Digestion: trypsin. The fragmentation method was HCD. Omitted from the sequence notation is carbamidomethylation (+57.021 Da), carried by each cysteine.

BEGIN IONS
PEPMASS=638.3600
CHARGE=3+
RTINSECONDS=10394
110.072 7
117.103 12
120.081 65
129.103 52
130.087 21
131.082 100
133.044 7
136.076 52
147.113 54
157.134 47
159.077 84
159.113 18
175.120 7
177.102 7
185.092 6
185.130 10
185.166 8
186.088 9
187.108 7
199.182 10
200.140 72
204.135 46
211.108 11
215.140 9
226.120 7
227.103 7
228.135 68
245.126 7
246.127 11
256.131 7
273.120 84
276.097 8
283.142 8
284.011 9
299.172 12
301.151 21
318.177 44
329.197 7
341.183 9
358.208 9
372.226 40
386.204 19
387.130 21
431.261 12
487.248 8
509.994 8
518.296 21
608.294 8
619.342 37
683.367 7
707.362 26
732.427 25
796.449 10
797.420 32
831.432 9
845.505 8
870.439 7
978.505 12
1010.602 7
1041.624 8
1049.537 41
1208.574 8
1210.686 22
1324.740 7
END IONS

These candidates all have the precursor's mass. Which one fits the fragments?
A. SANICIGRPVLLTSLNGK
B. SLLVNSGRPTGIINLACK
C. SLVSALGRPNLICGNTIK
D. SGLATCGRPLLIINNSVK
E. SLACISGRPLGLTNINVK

Answer: A
Matched b and y ions stand at 12 for A, 1 for B, 1 for C, 1 for D and 1 for E.

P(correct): 99%
What each peak is: 131.082 a2, 159.077 b2, 273.120 b3, 200.140 NI-CO internal, 228.135 NI internal, 147.113 y1, 129.103 y1-H2O, 204.135 y2, 318.177 y3, 619.342 y6, 732.427 y7, 518.296 y5, 130.087 y1-NH3, 301.151 y3-NH3, 386.204 b4, 299.172 ANI internal, 431.261 y4, 358.208 y7-NH3++, 186.088 AN internal, 215.140 LT internal, 487.248 CIGR internal, 845.505 y8, 1041.624 y10, 187.108 y2-NH3, 245.126 a3, 133.044 imm(C(cam))